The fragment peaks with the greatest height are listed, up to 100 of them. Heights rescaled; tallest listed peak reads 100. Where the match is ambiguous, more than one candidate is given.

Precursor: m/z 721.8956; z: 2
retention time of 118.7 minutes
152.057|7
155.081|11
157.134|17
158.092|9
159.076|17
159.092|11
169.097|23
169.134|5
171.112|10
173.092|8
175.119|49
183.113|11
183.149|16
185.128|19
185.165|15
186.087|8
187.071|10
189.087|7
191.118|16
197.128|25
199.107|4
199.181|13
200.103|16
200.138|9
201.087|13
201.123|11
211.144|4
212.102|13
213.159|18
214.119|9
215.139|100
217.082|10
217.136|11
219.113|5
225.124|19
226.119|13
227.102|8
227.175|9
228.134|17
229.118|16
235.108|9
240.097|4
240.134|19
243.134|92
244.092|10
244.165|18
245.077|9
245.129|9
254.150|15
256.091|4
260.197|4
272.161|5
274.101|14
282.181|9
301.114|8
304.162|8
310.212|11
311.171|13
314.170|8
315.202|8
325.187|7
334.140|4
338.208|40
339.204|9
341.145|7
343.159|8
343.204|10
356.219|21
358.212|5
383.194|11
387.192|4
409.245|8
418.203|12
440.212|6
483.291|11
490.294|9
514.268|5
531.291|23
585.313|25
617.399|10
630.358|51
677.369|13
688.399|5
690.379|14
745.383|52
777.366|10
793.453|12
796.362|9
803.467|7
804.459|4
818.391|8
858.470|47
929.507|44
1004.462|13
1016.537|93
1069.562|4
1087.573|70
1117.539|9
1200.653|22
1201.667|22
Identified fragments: 157.134 int(LA-CO), 158.092 y1-NH3, 159.076 int(AS), 175.119 y1, 185.128 int(LA), 185.165 int(VL-CO), 199.181 int(LL-CO), 200.138 int(LN-CO), 201.123 int(LD-CO), 213.159 int(VL), 215.139 a2, 225.124 b2-H2O, 227.175 int(LL), 228.134 int(LN), 229.118 int(LD), 243.134 b2, 244.092 int(NE), 254.150 int(LAS-H2O), 272.161 int(LAS), 304.162 y2, 338.208 b3-H2O, 356.219 b3, 409.245 b4-H2O, 418.203 y3, 514.268 y4-NH3, 531.291 y4, 630.358 y5, 745.383 y6, 858.470 y7, 929.507 y8, 1016.537 y9, 1069.562 y10-H2O, 1087.573 y10, 1200.653 y11, 1201.667 y11 isotope
Rank 1: ELLASALDVLNER
How sure: very strong, 99%
Modified residues: none; Chemical formula: C62H107N17O22; Calculated monoisotopic mass: 1441.7777 Da; Cleavages seen: 11 of 12; Species: Ruegeria pomeroyi

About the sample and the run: Organisms in this study: Alteromonas macleodii and Ruegeria pomeroyi DSS-3. The sample: strain: DSS-3; material: cells; medium: glucose + acetate. Proteins were subjected to digestion with trypsin. Instrument of acquisition: Orbitrap Fusion.